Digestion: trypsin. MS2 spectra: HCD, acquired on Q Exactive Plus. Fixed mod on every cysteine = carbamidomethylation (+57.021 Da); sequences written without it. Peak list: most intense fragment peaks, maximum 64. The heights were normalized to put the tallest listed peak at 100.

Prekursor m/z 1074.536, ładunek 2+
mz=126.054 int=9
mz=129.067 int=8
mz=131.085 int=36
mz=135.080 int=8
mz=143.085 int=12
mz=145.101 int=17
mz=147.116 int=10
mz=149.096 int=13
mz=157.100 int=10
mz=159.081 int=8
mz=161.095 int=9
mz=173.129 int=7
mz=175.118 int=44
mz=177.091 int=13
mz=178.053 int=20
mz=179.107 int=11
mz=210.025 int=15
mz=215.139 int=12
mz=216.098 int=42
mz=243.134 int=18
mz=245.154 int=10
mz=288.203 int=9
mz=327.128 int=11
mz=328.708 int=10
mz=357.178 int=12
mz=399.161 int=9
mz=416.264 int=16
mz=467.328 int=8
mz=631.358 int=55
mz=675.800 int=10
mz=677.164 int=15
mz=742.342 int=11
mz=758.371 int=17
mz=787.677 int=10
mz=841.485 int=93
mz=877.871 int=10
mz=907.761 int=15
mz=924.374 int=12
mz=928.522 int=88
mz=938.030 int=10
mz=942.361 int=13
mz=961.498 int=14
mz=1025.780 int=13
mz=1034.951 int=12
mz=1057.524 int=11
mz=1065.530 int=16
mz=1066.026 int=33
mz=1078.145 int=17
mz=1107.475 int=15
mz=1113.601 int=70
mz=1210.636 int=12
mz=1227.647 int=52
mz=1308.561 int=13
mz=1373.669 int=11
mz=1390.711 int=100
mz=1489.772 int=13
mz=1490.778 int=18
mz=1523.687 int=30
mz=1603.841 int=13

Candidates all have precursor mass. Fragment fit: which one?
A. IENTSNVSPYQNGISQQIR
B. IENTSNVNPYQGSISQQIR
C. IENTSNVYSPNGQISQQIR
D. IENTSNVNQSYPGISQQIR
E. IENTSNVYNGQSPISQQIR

Answer: E

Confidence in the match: confident
Peak identities:
y1	175.118
a2	215.139
internal NT	216.098
b2	243.134
y2	288.203
b3	357.178
y3	416.264
y5	631.358
b7	758.371
y7	841.485
y8	928.522
precursor-H2O(2+)	1065.530
precursor-NH3(2+)	1066.026
y10	1113.601
y11	1227.647
y12-NH3	1373.669
y12	1390.711
y13	1489.772
y13 13C	1490.778